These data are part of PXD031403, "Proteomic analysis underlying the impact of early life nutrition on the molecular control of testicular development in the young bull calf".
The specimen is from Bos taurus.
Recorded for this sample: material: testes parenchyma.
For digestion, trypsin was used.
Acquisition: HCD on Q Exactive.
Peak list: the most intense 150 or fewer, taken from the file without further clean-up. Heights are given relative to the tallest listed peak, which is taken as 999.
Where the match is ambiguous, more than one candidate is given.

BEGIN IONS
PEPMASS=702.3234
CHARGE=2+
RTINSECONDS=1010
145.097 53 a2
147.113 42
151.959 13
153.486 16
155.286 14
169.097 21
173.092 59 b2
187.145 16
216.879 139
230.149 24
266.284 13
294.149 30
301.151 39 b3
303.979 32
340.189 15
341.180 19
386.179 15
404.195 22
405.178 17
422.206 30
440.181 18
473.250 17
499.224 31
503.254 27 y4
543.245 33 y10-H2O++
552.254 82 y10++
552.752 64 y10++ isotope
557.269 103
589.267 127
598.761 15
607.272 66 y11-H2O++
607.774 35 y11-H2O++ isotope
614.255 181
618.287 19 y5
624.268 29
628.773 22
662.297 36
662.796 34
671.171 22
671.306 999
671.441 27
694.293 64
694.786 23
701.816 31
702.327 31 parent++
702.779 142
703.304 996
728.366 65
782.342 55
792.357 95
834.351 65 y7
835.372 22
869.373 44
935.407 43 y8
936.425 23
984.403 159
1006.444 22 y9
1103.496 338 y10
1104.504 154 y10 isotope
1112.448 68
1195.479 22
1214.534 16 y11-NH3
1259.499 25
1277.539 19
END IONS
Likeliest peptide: TAQPATSEDAQER [secure, 99%]
Mods: none; Elemental formula: C55H90N18O25; Mass error: -0.1 ppm; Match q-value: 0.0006; From protein: Niban apoptosis regulator 1 (NIBAN1, F1N2F1); Peptide ends: one end was not made by the enzyme